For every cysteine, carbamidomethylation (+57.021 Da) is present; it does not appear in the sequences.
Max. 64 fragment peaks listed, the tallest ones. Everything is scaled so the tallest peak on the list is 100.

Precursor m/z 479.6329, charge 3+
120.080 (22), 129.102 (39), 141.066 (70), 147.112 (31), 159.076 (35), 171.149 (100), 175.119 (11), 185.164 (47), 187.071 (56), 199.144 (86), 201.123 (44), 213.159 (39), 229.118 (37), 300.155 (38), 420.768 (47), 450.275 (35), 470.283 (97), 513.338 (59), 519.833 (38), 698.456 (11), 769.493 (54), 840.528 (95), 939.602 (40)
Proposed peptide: ADLVVVAAGKPGLVK
Confidence: 99%
Modifications: none; Formula: C66H117N17O18; Protein: Bifunctional protein FolD 2 (folD2, Q88KM5); Residues: 203-217; Protein's organism: Pseudomonas putida; Measured neutral mass: 1435.877 Da; Order taken from the database: A1-D2, G9-K10, P11-V14
Labelled peaks:
ion	m/z
y(1)	147.112
y(5)	513.338
y(7)	698.456
y(8)	769.493
y(9)	840.528
y(9)++	420.768
y(10)	939.602
y(11)++	519.833
b(2)	187.071
b(3)	300.155
y(1)-H2O	129.102
a(2)	159.076
int(VV-CO)	171.149
int(LV-CO)	185.164
int(VV)	199.144
int(DL-CO)	201.123
int(LV)	213.159
int(DL)	229.118

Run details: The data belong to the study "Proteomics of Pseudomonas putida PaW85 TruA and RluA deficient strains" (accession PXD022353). The sample comes from Pseudomonas putida KT2440. Conditions of this sample: strain: PaW85 (KT2440 isogenic); material: whole cells; genotype: wild type; medium: M9 glucose + casamino acids; time: mid-log phase. The digesting enzyme was trypsin. Which instrument? LTQ Orbitrap XL.